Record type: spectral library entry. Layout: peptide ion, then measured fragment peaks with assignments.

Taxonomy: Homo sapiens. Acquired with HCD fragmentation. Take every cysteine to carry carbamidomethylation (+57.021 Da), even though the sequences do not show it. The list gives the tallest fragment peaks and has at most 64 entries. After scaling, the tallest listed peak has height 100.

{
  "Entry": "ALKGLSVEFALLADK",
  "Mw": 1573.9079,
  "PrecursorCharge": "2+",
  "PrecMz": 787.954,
  "Mz": [120.081, 129.103, 133.086, 141.102, 143.119, 147.113, 159.114, 171.114, 187.109, 201.124, 213.124, 213.993, 229.119, 232.004, 240.135, 255.020, 258.146, 262.141, 268.135, 273.030, 274.014, 284.011, 289.026, 294.182, 295.191, 298.141, 306.992, 311.210, 313.026, 316.151, 329.219, 332.198, 333.178, 339.204, 348.157, 355.163, 357.214, 369.178, 440.254, 443.230, 446.263, 458.263, 461.240, 468.246, 496.992, 502.226, 516.247, 523.164, 537.796, 551.158, 559.348, 574.325, 622.851, 629.329, 630.386, 647.346, 686.353, 777.454, 799.436, 888.491, 906.497, 1005.566, 1074.583, 1092.599],
  "h": [3, 3, 3, 2, 45, 5, 23, 27, 14, 3, 3, 4, 3, 2, 22, 2, 21, 12, 6, 4, 3, 14, 3, 4, 3, 3, 3, 12, 43, 6, 3, 2, 24, 16, 4, 5, 3, 3, 2, 3, 25, 3, 3, 5, 3, 2, 4, 10, 4, 6, 17, 3, 14, 3, 27, 2, 3, 61, 3, 8, 100, 29, 2, 54],
  "assignment": ["Imm-F", "y1-H2O", "", "", "int GL-CO", "y1", "int SV-CO", "int GL", "int SV", "int LS", "", "", "int VE", "", "int GLS-H2O", "", "int GLS", "y2", "", "", "", "", "", "", "", "", "", "", "", "y3-NH3", "", "int FAL", "y3", "", "int EFA", "", "int GLSV", "", "", "", "y4", "", "int EFAL", "", "", "", "", "", "y10-H2O++", "", "y5", "", "y12-H2O++", "", "y6", "", "", "y7", "", "y8-H2O", "y8", "y9", "y10-H2O", "y10"]
}
Confidence in the match: very likely, 90%

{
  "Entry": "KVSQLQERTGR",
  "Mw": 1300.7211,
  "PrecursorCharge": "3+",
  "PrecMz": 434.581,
  "Mz": [129.102, 175.118, 183.149, 200.175, 210.159, 211.144, 216.097, 228.170, 373.698, 422.901, 423.229, 428.575, 428.904, 485.758, 494.267, 528.782, 529.274, 537.784, 566.267, 578.312, 578.810, 587.318, 592.310, 601.306, 729.360, 842.447],
  "h": [25, 1, 8, 2, 2, 2, 2, 2, 2, 1, 1, 1, 20, 1, 4, 1, 3, 100, 1, 2, 2, 74, 7, 3, 3, 2],
  "assignment": ["", "y1", "", "a2", "b2-H2O", "b2-NH3", "int SQ", "b2", "y6++", "", "", "precursor-H2O+++", "precursor-NH3+++", "y8-NH3++", "y8++", "y9-H2O++", "y9-NH3++", "y9++", "", "y10-H2O++", "y10-NH3++", "y10++", "", "y5-NH3", "y6-NH3", "y7-NH3"]
}
Confidence in the match: near certain, 99%

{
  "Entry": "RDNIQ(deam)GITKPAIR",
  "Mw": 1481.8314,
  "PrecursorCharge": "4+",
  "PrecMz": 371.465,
  "Mz": [143.118, 158.092, 169.097, 171.113, 175.119, 185.128, 187.071, 187.144, 195.076, 212.139, 213.087, 215.139, 227.624, 228.650, 230.150, 236.137, 254.149, 268.976, 272.135, 272.163, 282.145, 282.181, 285.009, 287.008, 288.202, 290.172, 292.697, 303.020, 315.177, 333.688, 341.155, 343.221, 355.069, 357.068, 358.183, 359.239, 368.166, 369.149, 373.080, 374.898, 383.193, 386.178, 399.763, 403.204, 428.274, 439.265, 442.278, 454.243, 456.292, 458.227, 471.267, 482.234, 483.789, 492.795, 499.262, 529.284, 565.578, 578.821, 584.387, 614.331, 628.307, 668.410, 685.332, 685.435],
  "h": [18, 2, 3, 6, 13, 2, 3, 2, 2, 6, 5, 2, 9, 3, 17, 6, 5, 2, 13, 2, 2, 2, 21, 2, 4, 3, 5, 2, 2, 2, 2, 9, 43, 7, 15, 5, 2, 5, 3, 2, 4, 94, 3, 3, 40, 6, 7, 2, 100, 2, 33, 4, 23, 13, 46, 2, 2, 2, 18, 2, 2, 2, 2, 41],
  "assignment": ["int GI-CO", "y1-NH3", "int PA", "int GI", "y1", "int AI", "int Q(deam)G", "int IT-CO", "", "int TK-H2O", "", "int IT", "", "y4++", "int TK", "", "", "", "b2", "", "", "int PAI", "", "", "y2", "", "y5++", "", "", "", "", "y6++", "", "", "a3", "y3", "b3-H2O", "b3-NH3", "", "", "", "b3", "y7++", "", "y8++", "y4-NH3", "", "", "y4", "", "a4", "b4-NH3", "y9-H2O++", "y9++", "b4", "", "", "", "y5", "", "b5", "y6-NH3", "b6", "y6"]
}
Confidence in the match: near certain, 99%

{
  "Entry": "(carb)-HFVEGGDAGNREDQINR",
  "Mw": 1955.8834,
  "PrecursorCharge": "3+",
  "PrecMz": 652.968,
  "Mz": [120.081, 129.102, 147.113, 153.077, 175.119, 181.072, 197.128, 219.149, 229.119, 235.108, 240.134, 247.144, 257.140, 258.145, 260.103, 272.136, 276.155, 278.114, 283.119, 285.135, 289.163, 311.114, 328.140, 334.176, 341.109, 349.187, 353.182, 360.155, 366.192, 375.224, 376.188, 377.182, 382.187, 410.182, 463.219, 513.246, 522.292, 530.305, 539.224, 586.792, 609.326, 624.319, 626.362, 631.298, 635.306, 638.633, 643.280, 644.289, 645.334, 647.294, 672.816, 692.807, 701.327, 748.330, 756.843, 765.848, 774.372, 806.874, 815.382, 880.401, 888.917, 1001.394, 1100.459, 1247.531],
  "h": [15, 9, 15, 40, 21, 40, 6, 12, 12, 11, 9, 6, 31, 31, 74, 9, 53, 39, 33, 36, 5, 12, 30, 6, 5, 14, 8, 5, 11, 27, 7, 50, 66, 11, 5, 5, 13, 36, 6, 100, 76, 7, 17, 10, 31, 15, 6, 29, 8, 7, 8, 5, 61, 5, 18, 74, 6, 5, 77, 7, 75, 7, 5, 9],
  "assignment": ["Imm-F", "", "", "a1", "y1", "b1", "", "int FV-CO", "int VE", "", "", "int FV", "y4-NH3++", "", "", "y2-NH3", "", "", "", "", "y2", "", "b2", "", "", "", "", "", "", "", "int FVE", "", "", "", "", "", "", "y4", "", "y10++", "", "", "", "", "y11-H2O++", "", "", "", "y5", "precursor-NH3+++", "y12++", "y13-NH3++", "y13++", "", "y14-H2O++", "y14++", "y6", "y15-NH3++", "y15++", "y16-NH3++", "y16++", "", "", ""]
}
Confidence in the match: near certain, 99%